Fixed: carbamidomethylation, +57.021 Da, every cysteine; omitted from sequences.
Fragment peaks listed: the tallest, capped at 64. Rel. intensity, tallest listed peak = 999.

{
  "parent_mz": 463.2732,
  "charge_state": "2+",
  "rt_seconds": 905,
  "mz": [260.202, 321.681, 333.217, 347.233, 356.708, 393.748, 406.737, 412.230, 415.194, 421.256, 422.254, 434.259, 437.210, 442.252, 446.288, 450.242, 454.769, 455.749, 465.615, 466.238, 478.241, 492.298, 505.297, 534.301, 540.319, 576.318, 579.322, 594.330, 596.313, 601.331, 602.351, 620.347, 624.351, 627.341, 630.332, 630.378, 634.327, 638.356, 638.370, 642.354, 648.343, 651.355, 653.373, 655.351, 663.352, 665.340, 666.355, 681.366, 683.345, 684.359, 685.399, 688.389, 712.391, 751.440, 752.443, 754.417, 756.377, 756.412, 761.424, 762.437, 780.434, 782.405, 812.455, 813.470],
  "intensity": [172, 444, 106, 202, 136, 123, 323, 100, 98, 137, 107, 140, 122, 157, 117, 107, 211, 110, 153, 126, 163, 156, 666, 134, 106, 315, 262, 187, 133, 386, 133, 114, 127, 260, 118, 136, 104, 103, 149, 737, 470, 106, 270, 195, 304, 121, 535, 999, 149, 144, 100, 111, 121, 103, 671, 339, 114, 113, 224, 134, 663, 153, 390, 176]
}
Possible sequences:
1. LGLHASSIK (confidence 0.99)
Molecular formula: C41H72N12O12; Monoisotopic mass: 924.5393 Da; Matched intensity: 36%; Cleavages seen: 6 of 8; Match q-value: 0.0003
Fragment matches: 260.202 [y2] | 321.681 [y6 2+] | 347.233 [y3] | 406.737 [y8 2+] | 421.256 [b4] | 434.259 [y4] | 454.769 [parent-NH3 2+] | 492.298 [b5] | 505.297 [y5] | 579.322 [b6] | 624.351 [y6-H2O] | 642.354 [y6] | 648.343 [b7-H2O] | 666.355 [b7] | 761.424 [b8-H2O] | 812.455 [y8]

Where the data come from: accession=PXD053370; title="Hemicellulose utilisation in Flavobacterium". The sample was prepared from Flavobacterium sp. F52. Conditions of this sample: strain: DSM2064 (UW101); material: whole cells; medium: minimal A medium with xyloglucan. Cleavage enzyme: trypsin. The measurements were made on Orbitrap Fusion.